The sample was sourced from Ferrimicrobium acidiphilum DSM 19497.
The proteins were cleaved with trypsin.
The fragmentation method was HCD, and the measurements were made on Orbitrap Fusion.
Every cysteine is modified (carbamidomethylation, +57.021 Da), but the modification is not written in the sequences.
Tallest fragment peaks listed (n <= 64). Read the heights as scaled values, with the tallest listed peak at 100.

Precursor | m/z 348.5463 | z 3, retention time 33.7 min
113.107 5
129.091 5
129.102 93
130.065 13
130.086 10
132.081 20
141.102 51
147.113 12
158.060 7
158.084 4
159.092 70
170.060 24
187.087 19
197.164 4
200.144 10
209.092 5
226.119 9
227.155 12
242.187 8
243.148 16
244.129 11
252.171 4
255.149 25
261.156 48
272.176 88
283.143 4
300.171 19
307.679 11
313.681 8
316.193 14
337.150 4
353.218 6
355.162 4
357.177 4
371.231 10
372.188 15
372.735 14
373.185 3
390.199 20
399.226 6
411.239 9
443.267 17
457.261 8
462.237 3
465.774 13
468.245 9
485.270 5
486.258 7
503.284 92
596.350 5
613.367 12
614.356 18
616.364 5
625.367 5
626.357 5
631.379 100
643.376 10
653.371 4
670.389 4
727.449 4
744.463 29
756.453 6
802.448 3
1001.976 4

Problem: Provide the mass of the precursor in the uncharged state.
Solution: The calculation (m/z − 1.00728) × 3 returns 1042.617 Da.

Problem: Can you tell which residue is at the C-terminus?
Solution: Lysine, i.e. K.

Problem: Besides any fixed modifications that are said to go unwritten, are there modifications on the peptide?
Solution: Modifications to report: none.

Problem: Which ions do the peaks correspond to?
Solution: 129.102: y1-H2O; 130.086: y1-NH3; 147.113: y1; 159.092: imm(W); 242.187: internal IK; 244.129: y2-NH3; 261.156: y2; 272.176: a2; 300.171: b2; 307.679: y5-NH3++; 316.193: y5++; 353.218: internal KLE-H2O; 357.177: internal LEN; 371.231: internal KLE; 372.188: y3-H2O; 372.735: y6++; 390.199: y3; 457.261: y7-NH3++; 465.774: y7++; 485.270: y4-H2O; 486.258: y4-NH3; 503.284: y4; 613.367: y5-H2O; 614.356: y5-NH3; 631.379: y5; 744.463: y6

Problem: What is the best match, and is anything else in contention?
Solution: {"LWIKLENK": "near certain"}

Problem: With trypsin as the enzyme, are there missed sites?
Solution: Yes, 1; the enzyme did not cut after K4.